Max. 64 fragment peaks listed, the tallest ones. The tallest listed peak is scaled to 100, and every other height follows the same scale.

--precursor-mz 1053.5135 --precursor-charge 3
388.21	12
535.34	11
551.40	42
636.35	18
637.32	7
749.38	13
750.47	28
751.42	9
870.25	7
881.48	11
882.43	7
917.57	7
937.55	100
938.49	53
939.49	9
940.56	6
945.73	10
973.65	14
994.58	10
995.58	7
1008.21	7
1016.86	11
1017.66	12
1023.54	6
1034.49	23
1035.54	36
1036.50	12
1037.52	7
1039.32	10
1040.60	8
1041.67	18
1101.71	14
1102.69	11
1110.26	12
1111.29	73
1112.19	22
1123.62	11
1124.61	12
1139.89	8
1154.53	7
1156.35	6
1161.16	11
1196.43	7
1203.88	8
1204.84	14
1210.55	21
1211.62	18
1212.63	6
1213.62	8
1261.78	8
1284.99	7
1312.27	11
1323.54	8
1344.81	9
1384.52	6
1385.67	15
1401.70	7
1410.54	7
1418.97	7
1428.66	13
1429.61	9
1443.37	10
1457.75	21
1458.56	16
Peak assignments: 388.21 is y4 | 535.34 is y5 | 551.40 is b9^2 | 636.35 is y6 | 637.32 is y6 13C | 749.38 is y7 | 937.55 is y9 | 938.49 is y9 13C | 1034.49 is y10-18 | 1035.54 is y10-17 | 1036.50 is y10-17 13C | 1101.71 is b9 | 1102.69 is b9 13C | 1111.29 is b20^2 | 1123.62 is y11 | 1139.89 is b21^2 | 1210.55 is y12 | 1261.78 is b23^2 | 1284.99 is y25^2 | 1312.27 is b24^2 | 1323.54 is y13 | 1385.67 is b25^2 | 1457.75 is b27^2
Sequences that fit:
1. RYRLPSNVDQSALSC(+57.02)SLSADGMLTFSGPK selected as M+1 - 0.65
2. RYRLPSNVDQ(+0.98)SALSC(+57.02)SLSADGMLTFSGPK - 0.10
3. R(+0.98)YRLPSNVDQSALSC(+57.02)SLSADGMLTFSGPK - 0.05
4. RYRLPSN(+0.98)VDQSALSC(+57.02)SLSADGMLTFSGPK - 0.05
Protein match: Alpha-crystallin A chain (Cryaa, P24623)
Neutral mass: 3157.519 Da (M+1 peak)

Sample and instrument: Derived from Rattus norvegicus. The sample: strain: Brown Norway; material: retina. Cleavage enzyme: trypsin. Note that the instrument was LTQ Orbitrap Velos. Fragment m/z values are accurate only to about 0.5.